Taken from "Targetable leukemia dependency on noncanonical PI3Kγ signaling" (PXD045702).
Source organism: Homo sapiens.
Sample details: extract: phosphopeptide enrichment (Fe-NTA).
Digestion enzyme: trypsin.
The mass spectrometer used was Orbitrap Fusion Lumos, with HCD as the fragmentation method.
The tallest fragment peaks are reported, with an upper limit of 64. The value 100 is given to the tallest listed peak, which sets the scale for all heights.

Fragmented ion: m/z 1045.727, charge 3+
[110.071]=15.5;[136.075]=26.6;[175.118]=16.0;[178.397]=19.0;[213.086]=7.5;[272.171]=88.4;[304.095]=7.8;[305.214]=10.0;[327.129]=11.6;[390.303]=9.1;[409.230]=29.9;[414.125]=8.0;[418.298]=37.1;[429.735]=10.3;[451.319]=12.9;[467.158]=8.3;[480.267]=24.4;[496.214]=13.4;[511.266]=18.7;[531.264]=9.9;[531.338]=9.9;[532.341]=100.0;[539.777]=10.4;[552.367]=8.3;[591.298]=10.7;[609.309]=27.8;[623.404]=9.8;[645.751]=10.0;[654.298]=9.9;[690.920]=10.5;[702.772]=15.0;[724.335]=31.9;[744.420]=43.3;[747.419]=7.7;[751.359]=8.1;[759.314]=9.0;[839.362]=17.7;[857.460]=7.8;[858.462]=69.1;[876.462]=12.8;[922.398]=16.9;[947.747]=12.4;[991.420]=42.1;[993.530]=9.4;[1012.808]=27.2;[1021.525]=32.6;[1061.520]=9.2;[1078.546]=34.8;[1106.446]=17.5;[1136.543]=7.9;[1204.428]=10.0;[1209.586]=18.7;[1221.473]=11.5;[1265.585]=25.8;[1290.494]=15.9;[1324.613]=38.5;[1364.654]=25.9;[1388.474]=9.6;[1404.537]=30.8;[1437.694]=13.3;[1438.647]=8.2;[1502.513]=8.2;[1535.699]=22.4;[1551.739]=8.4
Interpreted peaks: y1 175.12, y2 272.17, y3 409.23, y4 480.27, y5 609.31, y6 724.34, y7 839.36, b1 418.30, b2 532.34, b4 744.42, b5 858.46, b6 1021.53, b7 1078.55, b8 1209.59, b9 1324.61, b10 1437.69, b11 1551.74, y5-H2O 591.30, y8-H3PO4 922.40, y10-H3PO4 1204.43, b7-NH3 1061.52, a1 390.30, a6 993.53, int(PD) 213.09, int(GMD) 304.10, int(NPD) 327.13, int(YGMD) 467.16, imm. H 110.07, imm. Y 136.08, tag ion 305.21
Assignment: (tmtpro)-INPDNYGMDLNS(ph)DDS(ph)T(ph)DDEAHPR
How sure: very likely, 90%
Modified residues: a TMTpro tag on the N-terminus, phosphorylation on S12, phosphorylation on S15 and phosphorylation on T16; Calculated monoisotopic mass: 3134.1575 Da; Bonds covered: 17 of 22; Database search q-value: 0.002; Observed mass: 3134.159 Da; Order not shown by the fragments: P3-D4, S12-T16